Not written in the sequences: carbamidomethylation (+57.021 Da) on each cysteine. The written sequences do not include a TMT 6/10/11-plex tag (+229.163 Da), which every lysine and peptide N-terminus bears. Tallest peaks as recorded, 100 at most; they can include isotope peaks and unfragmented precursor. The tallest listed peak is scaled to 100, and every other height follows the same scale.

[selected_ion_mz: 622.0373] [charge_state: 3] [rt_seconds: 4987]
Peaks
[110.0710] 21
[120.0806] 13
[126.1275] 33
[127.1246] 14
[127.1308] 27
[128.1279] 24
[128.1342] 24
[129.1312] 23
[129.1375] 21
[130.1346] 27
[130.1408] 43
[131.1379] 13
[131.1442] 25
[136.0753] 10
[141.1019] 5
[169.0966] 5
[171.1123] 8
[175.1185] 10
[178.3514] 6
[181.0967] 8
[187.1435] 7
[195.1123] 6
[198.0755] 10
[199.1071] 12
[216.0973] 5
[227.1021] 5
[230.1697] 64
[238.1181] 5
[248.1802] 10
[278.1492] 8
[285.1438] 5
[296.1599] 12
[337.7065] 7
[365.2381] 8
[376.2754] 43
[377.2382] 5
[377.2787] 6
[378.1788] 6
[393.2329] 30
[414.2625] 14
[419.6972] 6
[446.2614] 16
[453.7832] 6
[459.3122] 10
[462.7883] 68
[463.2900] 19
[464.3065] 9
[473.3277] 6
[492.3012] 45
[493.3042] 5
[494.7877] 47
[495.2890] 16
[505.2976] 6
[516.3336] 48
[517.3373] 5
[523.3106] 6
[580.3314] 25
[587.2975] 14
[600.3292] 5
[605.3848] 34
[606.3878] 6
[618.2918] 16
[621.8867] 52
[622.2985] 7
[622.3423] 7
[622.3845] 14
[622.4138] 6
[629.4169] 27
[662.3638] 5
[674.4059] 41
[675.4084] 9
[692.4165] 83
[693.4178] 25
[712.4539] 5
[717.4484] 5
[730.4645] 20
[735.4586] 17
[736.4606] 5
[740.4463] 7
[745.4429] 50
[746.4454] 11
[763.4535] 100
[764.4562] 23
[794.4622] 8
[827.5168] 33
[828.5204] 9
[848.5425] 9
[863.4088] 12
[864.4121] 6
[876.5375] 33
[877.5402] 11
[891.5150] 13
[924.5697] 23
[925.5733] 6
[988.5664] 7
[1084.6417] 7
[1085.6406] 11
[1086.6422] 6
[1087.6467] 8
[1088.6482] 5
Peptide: YVISAIPPTLGM(+15.99)K
Estimated probability: 0.99
Alternatives: none
Molecular formula: C81[13C]8H148N16[15N]2O22S
Intensity explained: 81%
Cleavages seen: 11 of 12
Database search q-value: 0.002
Organism: Homo sapiens
Observed mass: 1863.090 Da
Residues the ladder does not order: T9-L10
Assignments:
- 126.1275: reporter ion
- 127.1246: reporter ion
- 127.1308: reporter ion
- 128.1279: reporter ion
- 128.1342: reporter ion
- 129.1312: reporter ion
- 129.1375: reporter ion
- 130.1346: reporter ion
- 130.1408: reporter ion
- 131.1379: reporter ion
- 131.1442: reporter ion
- 136.0753: immonium Y
- 171.1123: int(LG)
- 181.0967: int(PT-18)
- 195.1123: int(PP)
- 199.1071: int(PT)
- 230.1697: intact tag
- 278.1492: int(PPT-18)
- 296.1599: int(PPT)
- 365.2381: a1
- 376.2754: y1
- 377.2787: y1+i
- 393.2329: b1
- 414.2625: y6-64(2+)
- 446.2614: y6(2+)
- 459.3122: y2-64
- 462.7883: y7-64(2+)
- 463.2900: y7-64(2+)+i
- 464.3065: a2
- 492.3012: b2
- 493.3042: b2+i
- 494.7877: y7(2+)
- 495.2890: y7(2+)+i
- 505.2976: y2-18
- 516.3336: y3-64
- 517.3373: y3-64+i
- 523.3106: y2
- 580.3314: y3
- 605.3848: b3
- 606.3878: b3+i
- 629.4169: y4-64
- 674.4059: b4-18
- 675.4084: y4-18
- 692.4165: b4
- 693.4178: b4+i
- 730.4645: y5-64
- 735.4586: a5
- 736.4606: a5+i
- 745.4429: b5-18
- 746.4454: b5-18+i
- 763.4535: b5
- 764.4562: b5+i
- 794.4622: y5
- 827.5168: y6-64
- 828.5204: y6-64+i
- 848.5425: a6
- 876.5375: b6
- 877.5402: b6+i
- 891.5150: y6
- 924.5697: y7-64
- 925.5733: y7-64+i
- 988.5664: y7

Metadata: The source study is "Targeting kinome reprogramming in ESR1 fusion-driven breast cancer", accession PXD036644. The study's record names Homo sapiens and Mus musculus. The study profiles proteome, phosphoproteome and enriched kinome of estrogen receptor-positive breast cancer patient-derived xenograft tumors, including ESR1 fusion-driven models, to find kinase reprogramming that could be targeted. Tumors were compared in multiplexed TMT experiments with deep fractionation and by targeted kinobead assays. Conditions of this sample: material: patient-derived xenograft tumor; clinical group: ER-positive breast cancer; fraction: 04. Digest: trypsin. Fragmentation by HCD; spectra measured on LTQ Orbitrap.